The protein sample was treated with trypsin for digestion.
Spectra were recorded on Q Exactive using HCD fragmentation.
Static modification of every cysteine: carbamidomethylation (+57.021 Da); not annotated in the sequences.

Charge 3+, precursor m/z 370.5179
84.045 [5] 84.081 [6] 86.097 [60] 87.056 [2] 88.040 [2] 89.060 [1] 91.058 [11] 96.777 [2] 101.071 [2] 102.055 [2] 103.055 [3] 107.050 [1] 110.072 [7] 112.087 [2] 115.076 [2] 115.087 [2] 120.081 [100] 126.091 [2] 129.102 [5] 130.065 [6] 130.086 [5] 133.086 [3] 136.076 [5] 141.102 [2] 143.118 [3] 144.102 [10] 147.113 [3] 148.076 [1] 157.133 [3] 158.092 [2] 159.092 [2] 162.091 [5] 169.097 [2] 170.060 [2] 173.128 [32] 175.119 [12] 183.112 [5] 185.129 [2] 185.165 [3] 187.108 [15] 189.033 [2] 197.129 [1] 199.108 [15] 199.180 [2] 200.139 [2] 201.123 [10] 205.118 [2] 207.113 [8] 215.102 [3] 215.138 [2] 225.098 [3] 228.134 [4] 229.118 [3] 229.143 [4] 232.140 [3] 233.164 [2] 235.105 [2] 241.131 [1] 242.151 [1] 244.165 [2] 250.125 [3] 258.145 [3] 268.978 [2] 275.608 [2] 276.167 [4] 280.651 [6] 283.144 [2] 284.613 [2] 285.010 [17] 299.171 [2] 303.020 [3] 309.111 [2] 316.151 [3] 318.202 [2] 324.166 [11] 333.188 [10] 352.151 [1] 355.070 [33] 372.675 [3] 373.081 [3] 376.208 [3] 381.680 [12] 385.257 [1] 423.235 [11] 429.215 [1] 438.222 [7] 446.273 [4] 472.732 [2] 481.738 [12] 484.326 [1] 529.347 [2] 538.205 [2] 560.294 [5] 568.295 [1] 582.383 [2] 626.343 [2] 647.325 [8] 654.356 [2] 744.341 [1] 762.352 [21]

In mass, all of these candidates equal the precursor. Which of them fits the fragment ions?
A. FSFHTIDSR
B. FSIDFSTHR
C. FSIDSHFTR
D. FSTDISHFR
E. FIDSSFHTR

Answer C: FSIDSHFTR.

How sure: 0.99
Peaks accounted for: 86.10 [immonium L/I] | 88.04 [immonium D] | 110.07 [immonium H] | 112.09 [immonium R-NH3] | 120.08 [immonium F] | 158.09 [y1-NH3] | 173.13 [SI-CO internal] | 175.12 [y1] | 183.11 [SI-H2O internal] | 201.12 [SI internal] | 207.11 [a2] | 225.10 [SH internal] | 229.12 [ID internal] | 235.11 [b2] | 276.17 [y2] | 280.65 [y4^2] | 316.15 [SID internal] | 324.17 [y5^2] | 372.68 [y6-H2O^2] | 381.68 [y6^2] | 423.24 [y3] | 429.22 [y7-H2O^2] | 438.22 [y7^2] | 472.73 [y8-H2O^2] | 481.74 [y8^2] | 560.29 [y4] | 647.33 [y5] | 744.34 [y6-H2O] | 762.35 [y6]